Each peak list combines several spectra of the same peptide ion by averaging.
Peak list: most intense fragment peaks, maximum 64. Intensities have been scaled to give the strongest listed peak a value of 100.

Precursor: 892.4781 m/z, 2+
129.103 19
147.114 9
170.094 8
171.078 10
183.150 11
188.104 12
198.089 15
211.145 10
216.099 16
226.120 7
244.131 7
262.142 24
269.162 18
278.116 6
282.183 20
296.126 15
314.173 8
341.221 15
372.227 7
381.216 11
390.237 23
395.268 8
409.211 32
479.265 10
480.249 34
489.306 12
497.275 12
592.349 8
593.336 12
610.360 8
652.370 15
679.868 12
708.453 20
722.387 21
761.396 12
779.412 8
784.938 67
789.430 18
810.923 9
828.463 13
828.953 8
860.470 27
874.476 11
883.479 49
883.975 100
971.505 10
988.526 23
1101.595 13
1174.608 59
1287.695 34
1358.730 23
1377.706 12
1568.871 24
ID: QSPLALWQAHYVKDK - near certain, 99%
Chemical formula: C83H126N22O22
Monoisotopic mass: 1782.9417 Da
Matched intensity: 82%
Protein match: Porphobilinogen deaminase (hemC, P06983)
Species: Escherichia coli
Residues whose order the peaks leave open: Q1-S2, P3-L4
Assigned peaks:
- 147.114: y1
- 262.142: y2
- 390.237: y3
- 489.306: y4
- 652.370: y5
- 789.430: y6
- 860.470: y7
- 988.526: y8
- 1174.608: y9
- 1287.695: y10
- 1358.730: y11
- 679.868: y11(2+)
- 1568.871: y13
- 784.938: y13(2+)
- 216.099: b2
- 497.275: b5
- 610.360: b6
- 129.103: y1-18
- 244.131: y2-18
- 372.227: y3-18
- 971.505: y8-17
- 198.089: b2-18
- 296.126: b3-17
- 409.211: b4-17
- 479.265: b5-18
- 480.249: b5-17
- 592.349: b6-18
- 593.336: b6-17
- 779.412: b7-17
- 1377.706: b12-17
- 810.923: b14-17(2+)
- 188.104: a2
- 883.479: parent-18(2+)
- 883.975: parent-17(2+)
- 183.150: int PL-28
- 211.145: int PL
- 282.183: int PLA
- 395.268: int PLAL

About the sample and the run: Sample species: Escherichia coli. The experiment used HCD for fragmentation.